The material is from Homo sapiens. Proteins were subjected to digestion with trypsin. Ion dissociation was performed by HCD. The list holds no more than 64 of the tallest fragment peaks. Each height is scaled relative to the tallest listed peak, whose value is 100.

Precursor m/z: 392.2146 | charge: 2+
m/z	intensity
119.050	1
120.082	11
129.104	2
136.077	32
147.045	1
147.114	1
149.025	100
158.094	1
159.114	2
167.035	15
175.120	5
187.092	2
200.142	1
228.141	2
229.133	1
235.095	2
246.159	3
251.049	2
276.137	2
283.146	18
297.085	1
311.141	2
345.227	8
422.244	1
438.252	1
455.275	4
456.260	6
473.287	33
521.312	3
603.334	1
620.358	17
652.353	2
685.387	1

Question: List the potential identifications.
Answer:
- YFQVAR - 99%

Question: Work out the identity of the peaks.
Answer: 120.082 [immonium F] | 136.077 [immonium Y] | 158.094 [y1-NH3] | 175.120 [y1] | 229.133 [y2-NH3] | 246.159 [y2] | 276.137 [int. FQ] | 283.146 [a2] | 311.141 [b2] | 345.227 [y3] | 455.275 [y4-H2O] | 456.260 [y4-NH3] | 473.287 [y4] | 603.334 [y5-NH3] | 620.358 [y5]

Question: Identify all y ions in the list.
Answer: y1, y2, y3, y4 and y5.

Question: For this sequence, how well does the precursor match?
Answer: Theoretical m/z = 392.2110, thus error = +9.1 ppm.

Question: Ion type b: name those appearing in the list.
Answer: b2.